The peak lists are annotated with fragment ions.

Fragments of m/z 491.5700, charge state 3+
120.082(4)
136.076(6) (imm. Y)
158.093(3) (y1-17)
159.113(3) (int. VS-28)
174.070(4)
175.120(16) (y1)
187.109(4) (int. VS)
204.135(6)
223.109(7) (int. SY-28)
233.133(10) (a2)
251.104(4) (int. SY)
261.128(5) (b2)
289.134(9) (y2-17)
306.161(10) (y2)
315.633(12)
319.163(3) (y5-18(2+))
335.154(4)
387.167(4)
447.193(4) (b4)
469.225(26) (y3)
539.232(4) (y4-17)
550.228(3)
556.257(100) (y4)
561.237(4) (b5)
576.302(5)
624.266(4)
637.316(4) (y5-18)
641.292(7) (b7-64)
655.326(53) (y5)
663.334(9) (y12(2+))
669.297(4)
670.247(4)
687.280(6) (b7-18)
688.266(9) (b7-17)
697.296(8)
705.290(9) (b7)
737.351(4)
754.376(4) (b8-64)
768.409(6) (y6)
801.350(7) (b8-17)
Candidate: M(ox)IGENSGLVSYMR
Confidence: 0.99
Precursor mass error: +5.6 ppm; Backbone bonds with an ion: 10 of 12; Source protein: EPM2A-interacting protein 1 (EPM2AIP1, Q7L775); Location: 252-264
Apparently also in the isolation window: DDRYFLSGSLDGK (3+), giving y2 204.14, b3 387.17, b4 550.23, y6 576.30, b5 697.30

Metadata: The sample was sourced from Homo sapiens. Peptides were generated by digestion with trypsin. Which fragmentation method? HCD.